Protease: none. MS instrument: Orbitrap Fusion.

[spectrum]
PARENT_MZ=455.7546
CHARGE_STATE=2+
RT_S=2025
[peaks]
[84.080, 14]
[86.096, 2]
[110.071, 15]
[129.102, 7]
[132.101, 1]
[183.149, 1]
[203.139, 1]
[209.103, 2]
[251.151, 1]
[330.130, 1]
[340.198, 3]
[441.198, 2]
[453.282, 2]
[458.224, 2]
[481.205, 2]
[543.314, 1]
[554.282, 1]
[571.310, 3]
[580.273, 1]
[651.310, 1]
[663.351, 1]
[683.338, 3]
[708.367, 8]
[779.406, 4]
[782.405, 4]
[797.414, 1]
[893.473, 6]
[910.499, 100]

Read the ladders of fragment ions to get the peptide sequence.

A precursor at m/z 455.7546 with charge 2+ means a neutral mass of 909.495 Da.

The y series is read from the C-terminus and starts from water plus a proton (19.018):
y1 132.101: +113.083 = L/I
y2 203.139: +71.038 = A
y3 340.198: +137.059 = H
y4 453.282: +113.084 = L/I
y6 683.338: +230.056 = maybe D + D
y7 782.405: +99.067 = V
From the last y ion to the intact peptide (MH+): 128.10 = K

b series (read from the N-terminus; start 1.007, a proton):
b? 458.224: +457.217 = a stretch that the mass alone does not identify
b? 571.310: +113.086 = L/I
b? 708.367: +137.057 = H
b? 779.406: +71.039 = A
The last b ion falls 113.09 short of MH+ minus water, which corresponds to L/I

These singly charged ions give only part of the sequence: KV[230.056 Da]LHAL. Each L may be isoleucine.

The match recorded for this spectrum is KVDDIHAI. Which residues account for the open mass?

DD accounts for the 230.056 gap (calc. 230.054).
The peptide's calculated mass is 909.492 Da.

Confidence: high
Fragment annotation: 84.080 (immonium K-NH3), 86.096 (immonium L/I), 110.071 (immonium H), 132.101 (y1), 203.139 (y2), 330.130 (internal-VDD), 340.198 (y3), 441.198 (b4-NH3), 453.282 (y4), 458.224 (b4), 481.205 (internal-DDIH), 543.314 (a5), 554.282 (b5-NH3), 571.310 (b5), 683.338 (y6), 708.367 (b6), 779.406 (b7), 782.405 (y7), 910.499 (parent)